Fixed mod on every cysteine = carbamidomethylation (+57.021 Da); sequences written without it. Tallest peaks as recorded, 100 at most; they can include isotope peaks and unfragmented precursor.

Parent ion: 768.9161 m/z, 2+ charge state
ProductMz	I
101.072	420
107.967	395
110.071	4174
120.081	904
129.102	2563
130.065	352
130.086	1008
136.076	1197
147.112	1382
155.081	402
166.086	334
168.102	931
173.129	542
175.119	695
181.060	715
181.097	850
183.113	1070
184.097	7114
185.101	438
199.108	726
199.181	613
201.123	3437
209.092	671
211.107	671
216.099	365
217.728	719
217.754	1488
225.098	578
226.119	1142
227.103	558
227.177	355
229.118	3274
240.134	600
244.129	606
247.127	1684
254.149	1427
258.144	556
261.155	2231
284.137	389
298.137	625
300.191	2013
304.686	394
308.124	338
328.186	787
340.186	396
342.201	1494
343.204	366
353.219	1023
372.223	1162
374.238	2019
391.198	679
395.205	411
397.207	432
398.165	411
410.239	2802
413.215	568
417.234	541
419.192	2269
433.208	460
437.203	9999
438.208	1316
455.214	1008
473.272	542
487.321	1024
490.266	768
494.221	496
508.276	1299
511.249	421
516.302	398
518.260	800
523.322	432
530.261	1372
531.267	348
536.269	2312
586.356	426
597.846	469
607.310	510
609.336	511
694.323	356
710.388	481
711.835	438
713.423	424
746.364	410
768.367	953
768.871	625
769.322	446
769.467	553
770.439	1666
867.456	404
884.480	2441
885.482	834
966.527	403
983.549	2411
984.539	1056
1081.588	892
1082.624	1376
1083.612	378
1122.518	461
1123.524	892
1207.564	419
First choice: EPK[Succinyl]VVNGPEILNK (prob. 0.99)
Chemical formula: C68H113N17O23
Monoisotopic mass: 1535.8195 Da
Explained intensity: 34%
Bond coverage: 9 of 12
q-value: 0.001
Protein match: Vesicle-fusing ATPase (Nsf, P46460)
Neutral mass: 1535.818 Da
Stretches of unproven order: E1-P2, N6-G7, P8-E9
Labelled peaks:
b3-H2O: 437.203
y1-H2O: 129.102
y8: 884.480
y9: 983.549
b4-H2O: 536.269
y2: 261.155
y3: 374.238
y1: 147.112
y10: 1082.624
b3-H2O iso1: 438.208
y4: 487.321
y1-NH3: 130.086
b3: 455.214
y8 iso1: 885.482
a2: 199.108
b2-H2O: 209.092
y2-NH3: 244.129
b2: 227.103
internal GPEI: 397.207
y6: 713.423
internal NGPE: 398.165
y8-NH3: 867.456
y9-NH3: 966.527
internal PEI: 340.186

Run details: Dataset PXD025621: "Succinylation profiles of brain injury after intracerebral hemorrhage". organism=Mus musculus. Sample conditions: strain: C57BL/6; material: brain tissue; treatment: sham (saline injection); time: 3 days after surgery; extract: succinyllysine-enriched peptides. The protein sample was treated with trypsin for digestion. Note that the data were acquired on Q Exactive HF with HCD fragmentation.